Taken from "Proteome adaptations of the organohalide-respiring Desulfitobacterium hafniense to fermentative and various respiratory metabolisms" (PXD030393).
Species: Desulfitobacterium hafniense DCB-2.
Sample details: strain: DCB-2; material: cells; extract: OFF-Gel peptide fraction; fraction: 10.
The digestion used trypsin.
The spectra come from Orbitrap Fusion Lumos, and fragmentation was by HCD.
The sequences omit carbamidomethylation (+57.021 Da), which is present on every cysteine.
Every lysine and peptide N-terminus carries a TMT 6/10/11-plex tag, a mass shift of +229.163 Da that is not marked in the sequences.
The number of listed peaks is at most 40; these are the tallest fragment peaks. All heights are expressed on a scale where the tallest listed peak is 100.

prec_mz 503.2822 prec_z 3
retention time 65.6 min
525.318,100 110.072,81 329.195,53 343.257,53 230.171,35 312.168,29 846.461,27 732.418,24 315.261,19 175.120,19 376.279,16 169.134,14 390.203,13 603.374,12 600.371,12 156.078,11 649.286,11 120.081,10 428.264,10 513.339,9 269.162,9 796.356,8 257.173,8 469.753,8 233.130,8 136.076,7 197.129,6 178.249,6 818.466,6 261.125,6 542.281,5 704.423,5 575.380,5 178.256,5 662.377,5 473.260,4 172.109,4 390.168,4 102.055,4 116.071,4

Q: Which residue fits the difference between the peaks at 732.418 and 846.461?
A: The two peaks differ by 114.043; this matches asparagine (N), residue mass 114.043.

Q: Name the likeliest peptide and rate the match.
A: IPYQ(deam)NHPVPGR
Estimated confidence: highly likely, 95%

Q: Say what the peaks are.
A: 175.120 y1, 329.195 y3, 428.264 y4, 525.318 y5, 662.377 y6, 343.257 b1, 603.374 b3, 732.418 b4, 846.461 b5, 312.168 y3-NH3, 315.261 a1, 575.380 a3, 704.423 a4, 818.466 a5, 169.134 internal PV-CO, 197.129 internal PV, 233.130 internal PY-CO, 261.125 internal PY, 390.168 internal PYQ(deam), 110.072 imm(H), 136.076 imm(Y), 230.171 tag ion